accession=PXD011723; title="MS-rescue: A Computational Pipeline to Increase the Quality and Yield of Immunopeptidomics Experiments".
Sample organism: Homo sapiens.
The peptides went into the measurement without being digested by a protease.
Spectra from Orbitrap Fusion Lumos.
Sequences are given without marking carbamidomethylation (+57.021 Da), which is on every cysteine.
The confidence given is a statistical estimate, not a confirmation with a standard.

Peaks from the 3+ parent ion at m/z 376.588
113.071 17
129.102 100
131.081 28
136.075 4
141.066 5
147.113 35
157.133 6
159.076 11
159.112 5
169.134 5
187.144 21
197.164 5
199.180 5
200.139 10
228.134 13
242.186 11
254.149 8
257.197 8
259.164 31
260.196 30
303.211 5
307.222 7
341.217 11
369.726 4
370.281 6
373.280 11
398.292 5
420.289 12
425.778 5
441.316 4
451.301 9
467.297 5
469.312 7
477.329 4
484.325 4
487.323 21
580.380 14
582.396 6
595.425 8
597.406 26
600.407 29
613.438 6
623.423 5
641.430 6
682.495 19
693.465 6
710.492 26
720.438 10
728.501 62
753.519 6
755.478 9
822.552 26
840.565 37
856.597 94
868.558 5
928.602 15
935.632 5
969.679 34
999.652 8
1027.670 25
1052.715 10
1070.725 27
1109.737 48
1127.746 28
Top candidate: GTIKKINILK
Chance of being right: 99%
Other possibilities: none in contention
Molecular formula: C52H98N14O13
Calculated monoisotopic mass: 1126.7438 Da
Share of listed intensity explained: 66%
Backbone bonds with an ion: 9 of 9
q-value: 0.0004
Organism: Homo sapiens
Order not fixed by the main ion series: none
Peaks accounted for:
| m/z | ion |
|---|---|
| 129.102 | y1-H2O |
| 131.081 | a2 |
| 141.066 | b2-H2O |
| 147.113 | y1 |
| 159.076 | b2 |
| 187.144 | y3²⁺ |
| 200.139 | int IN-CO |
| 228.134 | int IN |
| 242.186 | y2-H2O |
| 254.149 | b3-H2O |
| 257.197 | int KK |
| 260.196 | y2 |
| 341.217 | int INI |
| 369.726 | b7-NH3²⁺ |
| 370.281 | int IKK |
| 373.280 | y3 |
| 420.289 | y7-NH3²⁺ |
| 425.778 | b8-H2O²⁺ |
| 469.312 | y4-H2O |
| 484.325 | int KKIN |
| 487.323 | y4 |
| 600.407 | y5 |
| 613.438 | a6 |
| 623.423 | b6-H2O |
| 641.430 | b6 |
| 728.501 | y6 |
| 755.478 | b7 |
| 840.565 | a8 |
| 856.597 | y7 |
| 868.558 | b8 |
| 969.679 | y8 |
| 1052.715 | y9-H2O |
| 1070.725 | y9 |
| 1127.746 | precursor |